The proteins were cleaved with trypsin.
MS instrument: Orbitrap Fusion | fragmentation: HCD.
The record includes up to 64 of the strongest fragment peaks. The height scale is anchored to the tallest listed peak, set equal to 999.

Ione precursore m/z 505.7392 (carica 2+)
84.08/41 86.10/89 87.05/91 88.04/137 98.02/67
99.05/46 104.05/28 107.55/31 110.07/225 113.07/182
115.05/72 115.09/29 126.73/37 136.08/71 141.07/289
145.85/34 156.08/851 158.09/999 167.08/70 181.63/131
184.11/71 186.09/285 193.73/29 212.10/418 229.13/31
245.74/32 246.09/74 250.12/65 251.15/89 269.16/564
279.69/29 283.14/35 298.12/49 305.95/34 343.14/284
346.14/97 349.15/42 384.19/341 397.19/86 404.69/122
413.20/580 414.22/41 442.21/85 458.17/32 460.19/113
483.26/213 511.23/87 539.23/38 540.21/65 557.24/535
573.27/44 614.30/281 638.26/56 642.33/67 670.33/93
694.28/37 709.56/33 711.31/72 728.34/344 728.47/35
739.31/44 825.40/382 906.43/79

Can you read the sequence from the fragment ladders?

With a charge of 2+, the precursor at m/z 505.7392 amounts to 1009.464 Da as a neutral molecule.

y ladder, starting at 19.018 for water plus a proton, read from the C-terminus:
y1 156.08: +137.06 = H
y2 269.16: +113.08 = L/I
y3 384.19: +115.03 = D
y4 483.26: +99.07 = V
y5 614.30: +131.04 = M
y6 728.34: +114.04 = N
y7 825.40: +97.06 = P
Subtract the last y ion from the whole peptide (MH+): 185.07 = possibly A + N, or G + Q

From the N-terminus, the b series, with one proton (1.007) as its origin:
b2 186.09: +185.08 = possibly A + N, or G + Q
b3 283.14: +97.05 = P

Sequence with mass gaps: (185.08 Da)PNMVDLH. L = Leu or Ile.

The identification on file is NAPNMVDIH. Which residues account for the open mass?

NA accounts for the 185.08 gap (calc. 185.080).
Whole peptide: calculated 1009.465 Da, measured 1009.464.

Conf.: very high, 99%
Ions assigned: 158.09 a(2), 156.08 y(1), 413.20 y(7)++, 269.16 y(2), 557.24 int. PNMVD, 212.10 int. PN, 825.40 y(7), 728.34 y(6), 384.19 y(3), 186.09 b(2), 343.14 int. PNM, 614.30 y(5), 110.07 Imm-H, 483.26 y(4), 88.04 Imm-D, 404.69 y(7)-NH3++, 460.19 int. NMVD, 346.14 int. MVD, 670.33 int. PNMVDI, 87.05 a(1), 86.10 Imm-L/I, 251.15 y(2)-H2O, 442.21 int. PNMV, 246.09 int. NM, 711.31 y(6)-NH3, 184.11 int. PN-CO, 283.14 b(3), 104.05 Imm-M